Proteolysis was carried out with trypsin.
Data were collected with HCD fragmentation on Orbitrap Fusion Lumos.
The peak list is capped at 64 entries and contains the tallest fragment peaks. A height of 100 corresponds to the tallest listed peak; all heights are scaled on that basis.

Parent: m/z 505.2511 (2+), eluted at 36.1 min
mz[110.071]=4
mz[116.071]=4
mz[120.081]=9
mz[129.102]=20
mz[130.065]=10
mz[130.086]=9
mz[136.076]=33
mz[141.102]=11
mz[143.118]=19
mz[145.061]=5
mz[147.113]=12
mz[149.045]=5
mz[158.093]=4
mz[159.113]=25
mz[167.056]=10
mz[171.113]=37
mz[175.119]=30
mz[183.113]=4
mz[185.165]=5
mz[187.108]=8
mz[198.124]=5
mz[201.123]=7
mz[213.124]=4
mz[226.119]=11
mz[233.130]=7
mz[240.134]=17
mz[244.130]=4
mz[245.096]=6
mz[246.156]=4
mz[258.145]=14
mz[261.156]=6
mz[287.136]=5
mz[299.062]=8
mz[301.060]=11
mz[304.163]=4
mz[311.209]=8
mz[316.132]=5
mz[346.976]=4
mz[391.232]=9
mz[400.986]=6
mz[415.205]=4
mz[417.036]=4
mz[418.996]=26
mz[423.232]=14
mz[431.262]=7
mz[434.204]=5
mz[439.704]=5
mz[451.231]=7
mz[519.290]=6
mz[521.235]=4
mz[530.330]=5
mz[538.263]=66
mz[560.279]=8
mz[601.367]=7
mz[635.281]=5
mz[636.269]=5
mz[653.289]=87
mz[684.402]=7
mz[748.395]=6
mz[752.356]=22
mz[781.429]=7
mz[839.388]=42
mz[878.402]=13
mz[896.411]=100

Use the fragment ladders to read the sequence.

Taking the precursor at m/z 505.2511 with its charge of 2+, we get a neutral mass of 1008.488 Da.

Starting from water plus a proton (19.018), the y series reads from the C-terminus:
y1 175.119: +156.101 = R
y2 304.163: +129.044 = E
y3 451.231: +147.068 = F
y4 538.263: +87.032 = S
y5 653.289: +115.026 = D
y6 752.356: +99.067 = V
y7 839.388: +87.032 = S
y8 896.411: +57.023 = G
Subtracting the last y ion from MH+: 113.08 = L/I

b series, reading in from the N-terminus, initial value a proton (1.007):
b2 171.113: +170.106 = a gap that could be A + V, or G + L/I
b3 258.145: +87.032 = S

It matches LGSVDSFER, which is 1008.488 Da by calculation. These steps cannot tell L from I.

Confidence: high
Fragment assignments: 120.081 F immonium | 143.118 a2 | 145.061 int. GS | 158.093 y1-NH3 | 159.113 int. SV-CO | 171.113 b2 | 175.119 y1 | 187.108 int. SV | 226.119 int. GSV-H2O | 240.134 b3-H2O | 244.130 int. GSV | 258.145 b3 | 287.136 y2-NH3 | 304.163 y2 | 434.204 y3-NH3 | 439.704 y8-H2O 2+ | 451.231 y3 | 521.235 y4-NH3 | 538.263 y4 | 635.281 y5-H2O | 653.289 y5 | 752.356 y6 | 839.388 y7 | 878.402 y8-H2O | 896.411 y8